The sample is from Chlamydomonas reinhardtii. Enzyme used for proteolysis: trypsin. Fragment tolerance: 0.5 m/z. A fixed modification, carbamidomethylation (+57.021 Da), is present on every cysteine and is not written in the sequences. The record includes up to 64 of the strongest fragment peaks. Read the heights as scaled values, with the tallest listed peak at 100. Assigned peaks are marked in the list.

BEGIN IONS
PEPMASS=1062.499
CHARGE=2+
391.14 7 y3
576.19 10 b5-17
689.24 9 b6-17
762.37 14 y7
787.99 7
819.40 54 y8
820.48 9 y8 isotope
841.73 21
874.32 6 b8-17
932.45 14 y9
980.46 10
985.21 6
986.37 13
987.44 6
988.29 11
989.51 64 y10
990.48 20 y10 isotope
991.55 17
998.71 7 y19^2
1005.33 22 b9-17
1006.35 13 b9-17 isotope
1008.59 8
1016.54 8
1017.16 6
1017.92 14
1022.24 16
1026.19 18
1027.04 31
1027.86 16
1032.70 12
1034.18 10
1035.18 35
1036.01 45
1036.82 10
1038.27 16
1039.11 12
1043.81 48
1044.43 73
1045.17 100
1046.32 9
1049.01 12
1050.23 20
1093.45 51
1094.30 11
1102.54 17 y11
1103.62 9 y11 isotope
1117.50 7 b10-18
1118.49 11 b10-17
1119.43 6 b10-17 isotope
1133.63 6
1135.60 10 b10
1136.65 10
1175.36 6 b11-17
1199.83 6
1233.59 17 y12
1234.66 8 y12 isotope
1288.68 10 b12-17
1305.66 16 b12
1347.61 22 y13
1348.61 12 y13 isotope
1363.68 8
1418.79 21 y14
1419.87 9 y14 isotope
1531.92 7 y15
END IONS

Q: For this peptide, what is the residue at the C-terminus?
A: K = lysine.

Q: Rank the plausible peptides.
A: QDYADLANMLGLGGNTVDEK
Assignment confidence: high

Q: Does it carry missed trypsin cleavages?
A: No, none.

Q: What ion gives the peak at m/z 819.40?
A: m/z 819.40 is assigned as y8, that is, the last 8 residues (GGNTVDEK), charge 1+.